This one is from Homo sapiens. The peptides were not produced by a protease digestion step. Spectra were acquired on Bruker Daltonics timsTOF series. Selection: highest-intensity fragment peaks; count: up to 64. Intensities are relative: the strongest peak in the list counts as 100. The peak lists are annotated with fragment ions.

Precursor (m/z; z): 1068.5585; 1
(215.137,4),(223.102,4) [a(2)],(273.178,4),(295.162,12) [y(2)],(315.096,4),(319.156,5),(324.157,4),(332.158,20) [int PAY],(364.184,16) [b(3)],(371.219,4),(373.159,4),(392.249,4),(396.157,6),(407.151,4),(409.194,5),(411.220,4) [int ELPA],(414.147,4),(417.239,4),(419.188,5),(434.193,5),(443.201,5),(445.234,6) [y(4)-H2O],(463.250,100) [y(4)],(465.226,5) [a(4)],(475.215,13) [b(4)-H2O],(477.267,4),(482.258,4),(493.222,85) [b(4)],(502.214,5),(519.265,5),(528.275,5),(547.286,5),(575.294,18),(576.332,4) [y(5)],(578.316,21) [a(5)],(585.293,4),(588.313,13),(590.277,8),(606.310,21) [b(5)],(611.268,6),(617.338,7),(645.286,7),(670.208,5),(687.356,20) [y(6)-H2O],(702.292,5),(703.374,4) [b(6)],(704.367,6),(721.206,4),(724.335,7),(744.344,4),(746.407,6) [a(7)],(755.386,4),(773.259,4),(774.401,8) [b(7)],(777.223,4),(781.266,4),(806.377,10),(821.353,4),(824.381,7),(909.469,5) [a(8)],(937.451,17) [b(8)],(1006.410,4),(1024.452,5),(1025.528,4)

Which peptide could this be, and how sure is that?
SYIELPAYL - firm

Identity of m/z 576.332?
m/z 576.332 represents y(5), namely the last 5 residues (LPAYL), charge 1+.

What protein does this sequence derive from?
Lysosomal-associated transmembrane protein 5 (LAPTM5, Q13571), residues 113 to 121.

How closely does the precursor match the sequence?
From the calculated m/z, 1068.5612, an error of -2.5 ppm follows.

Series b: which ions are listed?
b3, b4, b5, b6, b7 and b8.